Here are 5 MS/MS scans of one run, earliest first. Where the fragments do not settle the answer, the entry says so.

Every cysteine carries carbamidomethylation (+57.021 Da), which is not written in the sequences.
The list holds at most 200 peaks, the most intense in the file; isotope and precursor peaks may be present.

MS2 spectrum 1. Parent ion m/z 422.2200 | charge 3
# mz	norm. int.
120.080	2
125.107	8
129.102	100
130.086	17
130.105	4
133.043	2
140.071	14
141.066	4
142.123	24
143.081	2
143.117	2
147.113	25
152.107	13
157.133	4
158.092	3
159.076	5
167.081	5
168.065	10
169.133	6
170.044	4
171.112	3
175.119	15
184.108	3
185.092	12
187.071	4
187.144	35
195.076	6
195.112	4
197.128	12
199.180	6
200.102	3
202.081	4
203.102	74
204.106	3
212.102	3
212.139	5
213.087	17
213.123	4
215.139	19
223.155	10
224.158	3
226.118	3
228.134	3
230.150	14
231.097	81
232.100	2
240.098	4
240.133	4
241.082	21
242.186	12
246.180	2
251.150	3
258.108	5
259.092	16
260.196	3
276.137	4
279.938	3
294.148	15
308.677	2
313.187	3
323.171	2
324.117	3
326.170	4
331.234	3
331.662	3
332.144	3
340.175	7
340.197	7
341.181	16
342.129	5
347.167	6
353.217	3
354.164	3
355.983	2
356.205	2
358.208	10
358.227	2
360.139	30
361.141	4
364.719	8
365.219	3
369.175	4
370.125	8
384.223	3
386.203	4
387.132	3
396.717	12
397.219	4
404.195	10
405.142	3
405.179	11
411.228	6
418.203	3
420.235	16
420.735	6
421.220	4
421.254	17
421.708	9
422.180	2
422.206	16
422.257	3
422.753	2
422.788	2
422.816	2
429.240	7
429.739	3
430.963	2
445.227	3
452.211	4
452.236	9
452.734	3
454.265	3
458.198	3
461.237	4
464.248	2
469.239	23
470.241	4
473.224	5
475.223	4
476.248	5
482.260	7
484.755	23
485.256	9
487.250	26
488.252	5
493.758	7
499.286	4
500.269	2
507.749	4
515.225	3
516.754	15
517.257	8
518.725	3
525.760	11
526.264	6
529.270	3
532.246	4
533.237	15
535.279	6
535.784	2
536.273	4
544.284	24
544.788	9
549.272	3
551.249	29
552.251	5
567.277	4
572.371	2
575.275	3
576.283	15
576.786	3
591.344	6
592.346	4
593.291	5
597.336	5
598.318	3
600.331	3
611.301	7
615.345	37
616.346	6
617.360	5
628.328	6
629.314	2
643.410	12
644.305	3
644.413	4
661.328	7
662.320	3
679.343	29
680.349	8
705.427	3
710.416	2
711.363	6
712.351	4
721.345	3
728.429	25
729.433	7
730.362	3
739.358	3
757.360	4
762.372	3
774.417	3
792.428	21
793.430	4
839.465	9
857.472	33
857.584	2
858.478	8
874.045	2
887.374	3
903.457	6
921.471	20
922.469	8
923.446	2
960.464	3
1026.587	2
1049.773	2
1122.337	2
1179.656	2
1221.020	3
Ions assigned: [(147.113, "y1"), (294.148, "y2"), (551.249, "y4"), (679.343, "y5"), (340.175, "y5++"), (792.428, "y6"), (396.717, "y6++"), (921.471, "y7"), (461.237, "y7++"), (525.760, "y8++"), (576.283, "y9++"), (215.139, "b2"), (473.224, "b4"), (129.102, "y1-H2O"), (130.086, "y1-NH3"), (230.150, "y2-CH4SO"), (276.137, "y2-H2O"), (358.208, "y3-CH4SO"), (404.195, "y3-H2O"), (405.179, "y3-NH3"), (487.250, "y4-CH4SO"), (533.237, "y4-H2O"), (615.345, "y5-CH4SO"), (661.328, "y5-H2O"), (662.320, "y5-NH3"), (331.662, "y5-NH3++"), (728.429, "y6-CH4SO"), (774.417, "y6-H2O"), (364.719, "y6-CH4SO++"), (857.472, "y7-CH4SO"), (903.457, "y7-H2O"), (429.240, "y7-CH4SO++"), (452.236, "y7-H2O++"), (493.758, "y8-CH4SO++"), (516.754, "y8-H2O++"), (544.284, "y9-CH4SO++"), (567.277, "y9-H2O++"), (197.128, "b2-H2O"), (326.170, "b3-H2O"), (187.144, "a2"), (445.227, "a4"), (342.129, "internal-TEE-H2O"), (360.139, "internal-TEE"), (386.203, "internal-KEQ"), (387.132, "internal-EQM[+15.9949]-H2O"), (405.142, "internal-EQM[+15.9949]"), (499.286, "internal-LKEQ"), (500.269, "internal-EELK"), (130.105, "y1-H2O M+1"), (361.141, "internal-TEE M+1"), (365.219, "y6-CH4SO++ M+1"), (397.219, "y6++ M+1"), (429.739, "y7-CH4SO++ M+1"), (452.734, "y7-H2O++ M+1"), (488.252, "y4-CH4SO M+1"), (517.257, "y8-H2O++ M+1"), (526.264, "y8++ M+1"), (544.788, "y9-CH4SO++ M+1"), (552.251, "y4 M+1"), (576.786, "y9++ M+1"), (616.346, "y5-CH4SO M+1"), (680.349, "y5 M+1"), (729.433, "y6-CH4SO M+1"), (793.430, "y6 M+1"), (858.478, "y7-CH4SO M+1"), (922.469, "y7 M+1")]
Peptide candidates:
* LTEELKEQM[+15.9949]K (prob. 99%)
Calculated monoisotopic mass: 1263.6381 Da; Share of listed intensity explained: 49%; Observed mass: 1263.638 Da; Residues the ladder does not order: E7-Q8

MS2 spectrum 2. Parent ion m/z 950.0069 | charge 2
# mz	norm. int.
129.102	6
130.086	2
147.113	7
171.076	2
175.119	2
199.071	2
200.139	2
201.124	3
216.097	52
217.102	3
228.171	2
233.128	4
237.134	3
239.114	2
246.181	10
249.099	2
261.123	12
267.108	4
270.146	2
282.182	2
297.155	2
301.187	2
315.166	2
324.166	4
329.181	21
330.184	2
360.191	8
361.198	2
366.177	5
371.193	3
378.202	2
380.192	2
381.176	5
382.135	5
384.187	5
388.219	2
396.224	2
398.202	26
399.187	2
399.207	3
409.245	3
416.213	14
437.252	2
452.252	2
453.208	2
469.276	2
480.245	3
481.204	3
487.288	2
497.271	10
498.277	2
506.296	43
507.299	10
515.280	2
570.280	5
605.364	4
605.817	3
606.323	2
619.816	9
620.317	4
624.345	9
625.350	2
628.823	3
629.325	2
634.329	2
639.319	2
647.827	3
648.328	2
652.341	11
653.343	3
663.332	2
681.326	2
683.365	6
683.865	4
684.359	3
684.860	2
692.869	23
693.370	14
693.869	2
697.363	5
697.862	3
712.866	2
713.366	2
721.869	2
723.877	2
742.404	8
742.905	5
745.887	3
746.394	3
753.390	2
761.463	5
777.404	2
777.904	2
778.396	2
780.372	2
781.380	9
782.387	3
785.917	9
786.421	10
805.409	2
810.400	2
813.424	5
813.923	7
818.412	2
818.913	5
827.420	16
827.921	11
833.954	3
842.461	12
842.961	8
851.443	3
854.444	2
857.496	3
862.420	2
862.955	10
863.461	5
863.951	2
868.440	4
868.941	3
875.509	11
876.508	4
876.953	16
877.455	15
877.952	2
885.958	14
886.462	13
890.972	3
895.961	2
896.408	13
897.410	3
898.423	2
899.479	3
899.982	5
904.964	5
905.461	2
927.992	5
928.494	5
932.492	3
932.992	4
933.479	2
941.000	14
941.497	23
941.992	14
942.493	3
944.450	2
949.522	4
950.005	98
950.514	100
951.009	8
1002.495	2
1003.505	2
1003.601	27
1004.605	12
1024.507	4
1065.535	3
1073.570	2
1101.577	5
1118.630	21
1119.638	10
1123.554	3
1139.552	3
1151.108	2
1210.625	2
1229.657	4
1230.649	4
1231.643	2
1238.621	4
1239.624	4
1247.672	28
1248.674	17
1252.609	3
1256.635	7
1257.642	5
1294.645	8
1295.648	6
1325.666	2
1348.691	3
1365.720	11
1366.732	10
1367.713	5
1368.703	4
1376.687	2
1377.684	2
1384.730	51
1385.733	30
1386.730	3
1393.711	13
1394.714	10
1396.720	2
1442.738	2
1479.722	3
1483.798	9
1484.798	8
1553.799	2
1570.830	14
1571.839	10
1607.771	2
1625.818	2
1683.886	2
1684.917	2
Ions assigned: [(147.113, "y1"), (246.181, "y2"), (409.245, "y3"), (506.296, "y4"), (605.364, "y5"), (761.463, "y6"), (875.509, "y7"), (1003.601, "y8"), (1118.630, "y9"), (1247.672, "y10"), (624.345, "y10++"), (1384.730, "y11"), (692.869, "y11++"), (1483.798, "y12"), (742.404, "y12++"), (1570.830, "y13"), (785.917, "y13++"), (842.461, "y14++"), (899.479, "y15++"), (216.097, "b2"), (329.181, "b3"), (416.213, "b4"), (515.280, "b5"), (652.341, "b6"), (781.380, "b7"), (896.408, "b8"), (1024.507, "b9"), (1294.645, "b11"), (647.827, "b11++"), (1393.711, "b12"), (697.363, "b12++"), (745.887, "b13++"), (827.420, "b14++"), (876.953, "b15++"), (129.102, "y1-H2O"), (130.086, "y1-NH3"), (228.171, "y2-H2O"), (1229.657, "y10-H2O"), (1230.649, "y10-NH3"), (1367.713, "y11-NH3"), (1553.799, "y13-NH3"), (777.404, "y13-NH3++"), (833.954, "y14-NH3++"), (890.972, "y15-NH3++"), (199.071, "b2-NH3"), (398.202, "b4-H2O"), (399.187, "b4-NH3"), (497.271, "b5-H2O"), (634.329, "b6-H2O"), (639.319, "b11-NH3++"), (1376.687, "b12-NH3"), (818.412, "b14-H2O++"), (818.913, "b14-NH3++"), (868.440, "b15-NH3++"), (301.187, "a3"), (388.219, "a4"), (487.288, "a5"), (753.390, "a7"), (1365.720, "a12"), (941.000, "precursor-H2O++"), (941.497, "precursor-NH3++"), (950.005, "precursor++"), (201.124, "internal-LS"), (233.128, "internal-PY-CO"), (237.134, "internal-VH"), (239.114, "internal-HE-CO"), (249.099, "internal-HE-H2O"), (261.123, "internal-PY"), (267.108, "internal-HE"), (297.155, "internal-NLS-H2O"), (315.166, "internal-NLS"), (324.166, "internal-SVH"), (360.191, "internal-VPY"), (366.177, "internal-VHE"), (382.135, "internal-HED"), (437.252, "internal-LSVH"), (453.208, "internal-SVHE"), (481.204, "internal-VHED"), (217.102, "b2 M+1"), (330.184, "b3 M+1"), (399.207, "b4-H2O M+1"), (498.277, "b5-H2O M+1"), (507.299, "y4 M+1"), (648.328, "b11++ M+1"), (653.343, "b6 M+1"), (693.370, "y11++ M+1"), (693.869, "y11++ M+2"), (697.862, "b12++ M+1"), (742.905, "y12++ M+1"), (746.394, "b13++ M+1"), (777.904, "y13-NH3++ M+1"), (782.387, "b7 M+1"), (786.421, "y13++ M+1"), (827.921, "b14++ M+1"), (842.961, "y14++ M+1"), (868.941, "b15-NH3++ M+1"), (876.508, "y7 M+1"), (877.455, "b15++ M+1"), (877.952, "b15++ M+2"), (897.410, "b8 M+1"), (899.982, "y15++ M+1"), (941.992, "precursor-NH3++ M+1"), (942.493, "precursor-NH3++ M+2"), (950.514, "precursor++ M+1"), (951.009, "precursor++ M+2"), (1004.605, "y8 M+1"), (1119.638, "y9 M+1"), (1231.643, "y10-NH3 M+1"), (1248.674, "y10 M+1"), (1295.648, "b11 M+1"), (1366.732, "a12 M+1"), (1377.684, "b12-NH3 M+1"), (1385.733, "y11 M+1"), (1386.730, "y11 M+2"), (1394.714, "b12 M+1"), (1484.798, "y12 M+1"), (1571.839, "y13 M+1")]
Peptide candidates:
* TNLSVHEDKNRVPYVK (prob. 99%)
Calculated monoisotopic mass: 1898.0010 Da; Share of listed intensity explained: 81%; Observed mass: 1897.999 Da; Residues the ladder does not order: none

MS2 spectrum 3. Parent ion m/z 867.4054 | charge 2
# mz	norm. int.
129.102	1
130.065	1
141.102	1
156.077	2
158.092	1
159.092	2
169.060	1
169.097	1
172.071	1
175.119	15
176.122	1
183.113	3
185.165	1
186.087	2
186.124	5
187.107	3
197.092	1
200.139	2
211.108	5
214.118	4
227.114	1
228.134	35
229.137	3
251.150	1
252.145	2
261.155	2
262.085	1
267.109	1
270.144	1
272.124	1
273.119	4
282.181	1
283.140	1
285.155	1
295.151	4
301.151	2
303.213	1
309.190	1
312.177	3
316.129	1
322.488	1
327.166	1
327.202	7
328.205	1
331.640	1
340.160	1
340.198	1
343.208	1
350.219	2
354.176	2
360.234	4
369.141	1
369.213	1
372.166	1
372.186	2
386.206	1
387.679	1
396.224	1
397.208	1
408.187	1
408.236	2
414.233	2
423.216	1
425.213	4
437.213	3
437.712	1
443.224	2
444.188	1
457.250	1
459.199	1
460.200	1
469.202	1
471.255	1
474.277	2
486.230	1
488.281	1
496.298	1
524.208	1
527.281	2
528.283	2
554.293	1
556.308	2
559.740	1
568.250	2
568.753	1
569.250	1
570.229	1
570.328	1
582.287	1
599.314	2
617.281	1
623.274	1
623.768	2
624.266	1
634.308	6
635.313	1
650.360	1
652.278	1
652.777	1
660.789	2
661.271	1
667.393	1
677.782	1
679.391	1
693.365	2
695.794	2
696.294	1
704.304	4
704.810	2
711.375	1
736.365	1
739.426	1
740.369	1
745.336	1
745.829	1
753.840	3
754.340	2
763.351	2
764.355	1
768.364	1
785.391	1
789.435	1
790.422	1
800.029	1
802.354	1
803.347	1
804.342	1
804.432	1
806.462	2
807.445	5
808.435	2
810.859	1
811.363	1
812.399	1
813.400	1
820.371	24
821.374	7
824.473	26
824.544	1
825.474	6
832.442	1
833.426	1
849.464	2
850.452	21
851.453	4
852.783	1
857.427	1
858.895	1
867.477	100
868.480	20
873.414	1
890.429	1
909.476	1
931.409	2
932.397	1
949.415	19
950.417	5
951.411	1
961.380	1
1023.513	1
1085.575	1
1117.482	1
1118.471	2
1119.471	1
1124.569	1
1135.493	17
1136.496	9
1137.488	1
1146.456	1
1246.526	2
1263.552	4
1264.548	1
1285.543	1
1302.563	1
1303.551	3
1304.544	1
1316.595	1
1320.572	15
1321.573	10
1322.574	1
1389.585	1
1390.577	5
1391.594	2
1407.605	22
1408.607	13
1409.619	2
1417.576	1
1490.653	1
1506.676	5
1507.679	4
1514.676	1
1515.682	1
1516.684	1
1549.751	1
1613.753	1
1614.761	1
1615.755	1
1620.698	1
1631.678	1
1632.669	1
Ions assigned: [(175.119, "y1"), (303.213, "y2"), (360.234, "y3"), (474.277, "y4"), (634.308, "y5"), (763.351, "y6"), (820.371, "y7"), (949.415, "y8"), (1135.493, "y9"), (568.250, "y9++"), (1263.552, "y10"), (1320.572, "y11"), (660.789, "y11++"), (1407.605, "y12"), (704.304, "y12++"), (1506.676, "y13"), (753.840, "y13++"), (810.859, "y14++"), (228.134, "b2"), (327.202, "b3"), (414.233, "b4"), (471.255, "b5"), (599.314, "b6"), (785.391, "b7"), (158.092, "y1-NH3"), (343.208, "y3-NH3"), (457.250, "y4-NH3"), (617.281, "y5-NH3"), (745.336, "y6-H2O"), (802.354, "y7-H2O"), (803.347, "y7-NH3"), (931.409, "y8-H2O"), (1117.482, "y9-H2O"), (1118.471, "y9-NH3"), (559.740, "y9-NH3++"), (1246.526, "y10-NH3"), (623.274, "y10-H2O++"), (623.768, "y10-NH3++"), (1302.563, "y11-H2O"), (1303.551, "y11-NH3"), (652.278, "y11-NH3++"), (1389.585, "y12-H2O"), (1390.577, "y12-NH3"), (695.794, "y12-NH3++"), (211.108, "b2-NH3"), (309.190, "b3-H2O"), (396.224, "b4-H2O"), (397.208, "b4-NH3"), (582.287, "b6-NH3"), (768.364, "b7-NH3"), (200.139, "a2"), (858.895, "precursor-NH3++"), (169.097, "internal-VS-H2O"), (172.071, "internal-NG"), (186.087, "internal-GQ"), (186.124, "internal-GK"), (187.107, "internal-VS"), (214.118, "internal-NV"), (273.119, "internal-SGQ"), (283.140, "internal-NVS-H2O"), (301.151, "internal-NVS"), (316.129, "internal-WE"), (372.166, "internal-GQW"), (372.186, "internal-VSGQ"), (444.188, "internal-QWE"), (459.199, "internal-SGQW"), (159.092, "immonium W"), (176.122, "y1 M+1"), (229.137, "b2 M+1"), (328.205, "b3 M+1"), (568.753, "y9++ M+1"), (569.250, "y9++ M+2"), (624.266, "y10-NH3++ M+1"), (635.313, "y5 M+1"), (652.777, "y11-NH3++ M+1"), (696.294, "y12-NH3++ M+1"), (704.810, "y12++ M+1"), (754.340, "y13++ M+1"), (764.355, "y6 M+1"), (811.363, "y14++ M+1"), (821.374, "y7 M+1"), (950.417, "y8 M+1"), (1119.471, "y9-NH3 M+1"), (1136.496, "y9 M+1"), (1264.548, "y10 M+1"), (1304.544, "y11-NH3 M+1"), (1321.573, "y11 M+1"), (1322.574, "y11 M+2"), (1408.607, "y12 M+1"), (1409.619, "y12 M+2"), (1507.679, "y13 M+1")]
Peptide candidates:
* INVSGQWEGECNGKR (prob. 99%)
Calculated monoisotopic mass: 1732.7951 Da; Share of listed intensity explained: 53%; Observed mass: 1732.796 Da; Residues the ladder does not order: none
Probably mixed in: VLHEAEGHIVTCETNTGEVYRGK, 3+, precursor 867.09. Ions: b3 350.219, b7 736.365, y7 808.435, b8 873.414, y8 909.476, y9 1023.513, b10 1085.575, y10 1124.569, y14 1613.753

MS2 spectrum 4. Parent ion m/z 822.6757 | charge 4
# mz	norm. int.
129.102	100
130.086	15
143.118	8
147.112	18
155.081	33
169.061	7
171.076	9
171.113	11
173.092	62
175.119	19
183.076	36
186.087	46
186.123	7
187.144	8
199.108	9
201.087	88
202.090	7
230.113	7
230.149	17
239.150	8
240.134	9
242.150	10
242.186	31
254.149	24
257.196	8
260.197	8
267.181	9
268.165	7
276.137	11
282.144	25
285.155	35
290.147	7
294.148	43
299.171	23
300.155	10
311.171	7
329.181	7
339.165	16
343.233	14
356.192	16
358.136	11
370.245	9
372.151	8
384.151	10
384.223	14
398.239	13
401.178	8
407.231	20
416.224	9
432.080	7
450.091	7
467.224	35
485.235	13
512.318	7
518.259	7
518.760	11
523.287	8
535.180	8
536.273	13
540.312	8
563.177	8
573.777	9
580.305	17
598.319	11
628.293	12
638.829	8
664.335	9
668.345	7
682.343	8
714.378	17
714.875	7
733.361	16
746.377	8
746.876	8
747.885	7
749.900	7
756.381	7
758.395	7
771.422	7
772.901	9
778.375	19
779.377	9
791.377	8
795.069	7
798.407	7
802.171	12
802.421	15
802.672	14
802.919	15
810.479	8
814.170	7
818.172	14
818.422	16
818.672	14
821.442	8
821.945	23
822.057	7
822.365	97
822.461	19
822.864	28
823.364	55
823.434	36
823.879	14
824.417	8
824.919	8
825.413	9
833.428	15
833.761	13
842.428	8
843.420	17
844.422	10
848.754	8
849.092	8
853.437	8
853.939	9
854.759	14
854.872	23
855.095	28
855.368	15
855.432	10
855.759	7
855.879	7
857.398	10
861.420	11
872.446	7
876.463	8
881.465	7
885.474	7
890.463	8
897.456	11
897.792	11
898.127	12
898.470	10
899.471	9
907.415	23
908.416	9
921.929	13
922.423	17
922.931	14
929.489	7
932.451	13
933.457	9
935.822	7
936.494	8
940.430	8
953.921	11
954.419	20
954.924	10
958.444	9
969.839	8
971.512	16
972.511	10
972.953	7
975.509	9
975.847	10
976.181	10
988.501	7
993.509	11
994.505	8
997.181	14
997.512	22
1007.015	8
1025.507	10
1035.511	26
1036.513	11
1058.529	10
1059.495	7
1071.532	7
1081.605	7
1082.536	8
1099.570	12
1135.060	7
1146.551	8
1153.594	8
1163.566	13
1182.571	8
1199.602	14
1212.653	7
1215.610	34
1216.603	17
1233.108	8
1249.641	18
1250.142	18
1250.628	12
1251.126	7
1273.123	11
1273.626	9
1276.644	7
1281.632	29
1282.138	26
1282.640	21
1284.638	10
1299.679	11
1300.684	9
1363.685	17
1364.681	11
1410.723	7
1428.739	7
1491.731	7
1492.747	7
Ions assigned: [(147.112, "y1"), (294.148, "y2"), (407.231, "y3"), (536.273, "y4"), (664.335, "y5"), (778.375, "y6"), (907.415, "y7"), (1035.511, "y8"), (518.259, "y8++"), (1163.566, "y9"), (1276.644, "y10"), (638.829, "y10++"), (1363.685, "y11"), (682.343, "y11++"), (1491.731, "y12"), (746.377, "y12++"), (853.437, "y14++"), (1025.507, "y17++"), (1233.108, "y21++"), (1281.632, "y22++"), (854.759, "y22+++"), (897.456, "y23+++"), (747.885, "y26++++"), (201.087, "b2"), (300.155, "b3"), (485.235, "b5"), (598.319, "b6"), (842.428, "b16++"), (129.102, "y1-H2O"), (130.086, "y1-NH3"), (230.149, "y2-CH4SO"), (276.137, "y2-H2O"), (343.233, "y3-CH4SO"), (714.378, "y6-CH4SO"), (843.420, "y7-CH4SO"), (971.512, "y8-CH4SO"), (1099.570, "y9-CH4SO"), (1146.551, "y9-NH3"), (573.777, "y9-NH3++"), (1212.653, "y10-CH4SO"), (1299.679, "y11-CH4SO"), (821.442, "y14-CH4SO++"), (993.509, "y17-CH4SO++"), (1249.641, "y22-CH4SO++"), (1273.123, "y22-NH3++"), (183.076, "b2-H2O"), (282.144, "b3-H2O"), (339.165, "b4-H2O"), (467.224, "b5-H2O"), (580.305, "b6-H2O"), (668.345, "b13-H2O++"), (833.428, "b16-H2O++"), (890.463, "b17-NH3++"), (173.092, "a2"), (818.172, "precursor-H2O++++"), (818.422, "precursor-NH3++++"), (285.155, "internal-VGQ"), (299.171, "internal-GQL"), (311.171, "internal-LQS-H2O"), (329.181, "internal-LQS"), (356.192, "internal-AVGQ"), (370.245, "internal-QLK"), (372.151, "internal-ENQ"), (384.223, "internal-KPTG"), (398.239, "internal-VGQL"), (628.293, "internal-PTGKED"), (202.090, "b2 M+1"), (746.876, "y12++ M+1"), (779.377, "y6 M+1"), (818.672, "precursor-NH3++++ M+1"), (844.422, "y7-CH4SO M+1"), (853.939, "y14++ M+1"), (855.095, "y22+++ M+1"), (855.432, "y22+++ M+2"), (855.759, "y22+++ M+3"), (897.792, "y23+++ M+1"), (898.127, "y23+++ M+2"), (908.416, "y7 M+1"), (972.511, "y8-CH4SO M+1"), (1036.513, "y8 M+1"), (1250.142, "y22-CH4SO++ M+1"), (1273.626, "y22-NH3++ M+1"), (1282.138, "y22++ M+1"), (1282.640, "y22++ M+2"), (1300.684, "y11-CH4SO M+1"), (1364.681, "y11 M+1"), (1492.747, "y12 M+1")]
Peptide candidates:
* EAVGQLKPTGKEDTQTLQSLQKENQELM[+15.9949]K (prob. 99%)
Calculated monoisotopic mass: 3286.6715 Da; Share of listed intensity explained: 50%; Observed mass: 3286.674 Da; Residues the ladder does not order: E1-A2, G4-Q5, T9-E12, D13-Q15

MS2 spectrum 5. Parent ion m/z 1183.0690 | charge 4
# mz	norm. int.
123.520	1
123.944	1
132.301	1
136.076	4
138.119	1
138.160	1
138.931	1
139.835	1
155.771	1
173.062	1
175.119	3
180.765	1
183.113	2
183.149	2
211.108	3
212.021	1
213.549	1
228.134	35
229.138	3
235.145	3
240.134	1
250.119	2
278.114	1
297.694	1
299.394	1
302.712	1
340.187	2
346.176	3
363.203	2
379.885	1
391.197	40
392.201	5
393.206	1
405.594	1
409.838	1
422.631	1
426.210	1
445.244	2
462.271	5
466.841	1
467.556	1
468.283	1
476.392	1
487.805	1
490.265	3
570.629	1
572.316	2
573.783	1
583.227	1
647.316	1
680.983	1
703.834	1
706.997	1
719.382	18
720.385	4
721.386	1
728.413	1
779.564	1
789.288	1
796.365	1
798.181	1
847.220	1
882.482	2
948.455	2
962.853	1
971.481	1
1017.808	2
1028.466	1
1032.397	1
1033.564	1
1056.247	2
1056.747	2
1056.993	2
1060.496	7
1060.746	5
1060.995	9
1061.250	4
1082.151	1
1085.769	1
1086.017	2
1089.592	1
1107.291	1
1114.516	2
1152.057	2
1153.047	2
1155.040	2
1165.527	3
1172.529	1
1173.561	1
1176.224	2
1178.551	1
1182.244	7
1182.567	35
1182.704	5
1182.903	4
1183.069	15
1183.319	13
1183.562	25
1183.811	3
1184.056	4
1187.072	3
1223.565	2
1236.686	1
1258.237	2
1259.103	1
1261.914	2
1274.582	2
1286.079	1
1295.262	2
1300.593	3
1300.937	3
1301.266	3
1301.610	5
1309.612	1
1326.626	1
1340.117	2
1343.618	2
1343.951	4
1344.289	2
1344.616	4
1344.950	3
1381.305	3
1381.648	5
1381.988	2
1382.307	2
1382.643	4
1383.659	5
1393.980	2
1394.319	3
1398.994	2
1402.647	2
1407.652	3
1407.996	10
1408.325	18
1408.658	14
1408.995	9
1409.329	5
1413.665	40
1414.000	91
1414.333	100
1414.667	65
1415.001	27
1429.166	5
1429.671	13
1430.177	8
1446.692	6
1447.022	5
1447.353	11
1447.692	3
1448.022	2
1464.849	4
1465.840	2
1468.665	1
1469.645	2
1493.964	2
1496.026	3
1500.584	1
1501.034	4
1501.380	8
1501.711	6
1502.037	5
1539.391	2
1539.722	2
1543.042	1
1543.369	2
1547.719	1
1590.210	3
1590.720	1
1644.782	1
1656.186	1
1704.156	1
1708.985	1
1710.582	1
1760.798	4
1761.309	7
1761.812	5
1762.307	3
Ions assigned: [(175.119, "y1"), (572.316, "y5"), (719.382, "y6"), (948.455, "y8"), (1429.166, "y24++"), (1300.593, "y32+++"), (1343.618, "y33+++"), (1381.305, "y34+++"), (1413.665, "y35+++"), (1446.692, "y36+++"), (1501.034, "y37+++"), (228.134, "b2"), (391.197, "b3"), (490.265, "b4"), (1114.516, "b19++"), (1173.561, "y10-NH3"), (211.108, "b2-NH3"), (1429.671, "b24-NH3++"), (1760.798, "b29-H2O++"), (363.203, "a3"), (462.271, "a4"), (1178.551, "precursor-NH3++++"), (250.119, "internal-NY-CO"), (278.114, "internal-NY"), (340.187, "internal-PLE"), (468.283, "internal-PLEK"), (136.076, "immonium Y"), (229.138, "b2 M+1"), (392.201, "b3 M+1"), (393.206, "b3 M+2"), (720.385, "y6 M+1"), (721.386, "y6 M+2"), (1300.937, "y32+++ M+1"), (1301.266, "y32+++ M+2"), (1301.610, "y32+++ M+3"), (1343.951, "y33+++ M+1"), (1344.289, "y33+++ M+2"), (1344.616, "y33+++ M+3"), (1381.648, "y34+++ M+1"), (1381.988, "y34+++ M+2"), (1414.000, "y35+++ M+1"), (1414.333, "y35+++ M+2"), (1414.667, "y35+++ M+3"), (1430.177, "b24-NH3++ M+1"), (1447.022, "y36+++ M+1"), (1447.353, "y36+++ M+2"), (1447.692, "y36+++ M+3"), (1501.380, "y37+++ M+1"), (1501.711, "y37+++ M+2"), (1502.037, "y37+++ M+3"), (1761.309, "b29-H2O++ M+1"), (1761.812, "b29-H2O++ M+2"), (1762.307, "b29-H2O++ M+3")]
Peptide candidates:
* LNYVPLEKQEEERQDGGQNESFKRYEEELEINDFPQTAR at M+1 (prob. 80%)
Observed mass: 4728.247 Da (M+1 peak)

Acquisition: Biological source: Homo sapiens. The proteins underwent trypsin digestion. Method used for fragmentation: HCD.